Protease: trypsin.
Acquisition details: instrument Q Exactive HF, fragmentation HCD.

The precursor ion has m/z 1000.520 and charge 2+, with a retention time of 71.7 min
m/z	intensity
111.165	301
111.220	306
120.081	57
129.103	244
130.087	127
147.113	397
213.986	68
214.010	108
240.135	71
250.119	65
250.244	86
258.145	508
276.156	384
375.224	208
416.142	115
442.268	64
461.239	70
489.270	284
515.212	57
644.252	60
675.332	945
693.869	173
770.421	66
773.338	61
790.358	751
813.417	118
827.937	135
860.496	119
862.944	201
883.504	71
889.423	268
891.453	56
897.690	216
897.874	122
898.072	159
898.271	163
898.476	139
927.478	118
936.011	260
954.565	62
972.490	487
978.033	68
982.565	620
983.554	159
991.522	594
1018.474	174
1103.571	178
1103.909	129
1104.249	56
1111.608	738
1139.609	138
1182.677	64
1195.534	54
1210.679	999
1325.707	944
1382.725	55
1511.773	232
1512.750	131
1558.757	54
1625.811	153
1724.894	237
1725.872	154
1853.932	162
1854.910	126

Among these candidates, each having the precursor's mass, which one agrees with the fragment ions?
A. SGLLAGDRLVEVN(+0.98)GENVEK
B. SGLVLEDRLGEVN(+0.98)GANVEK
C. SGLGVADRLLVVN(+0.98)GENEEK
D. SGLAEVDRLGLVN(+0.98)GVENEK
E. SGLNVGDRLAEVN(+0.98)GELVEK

(A)

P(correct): 99%
Interpreted peaks: 129.103 -> y1-18, 130.087 -> y1-17, 147.113 -> y1, 240.135 -> b3-18, 258.145 -> b3, 276.156 -> y2, 375.224 -> y3, 416.142 -> int(N(+0.98)GEN), 442.268 -> b5, 489.270 -> y4, 675.332 -> y6, 693.869 -> y12^2, 770.421 -> b8, 773.338 -> y7-17, 790.358 -> y7, 813.417 -> b16^2, 862.944 -> b17^2, 883.504 -> b9, 889.423 -> y8, 927.478 -> b18^2, 982.565 -> b10, 991.522 -> p-18^2, 1018.474 -> y9, 1111.608 -> b11, 1210.679 -> b12, 1325.707 -> b13, 1382.725 -> b14, 1511.773 -> b15, 1558.757 -> y14, 1625.811 -> b16, 1724.894 -> b17, 1725.872 -> y16-17, 1853.932 -> b18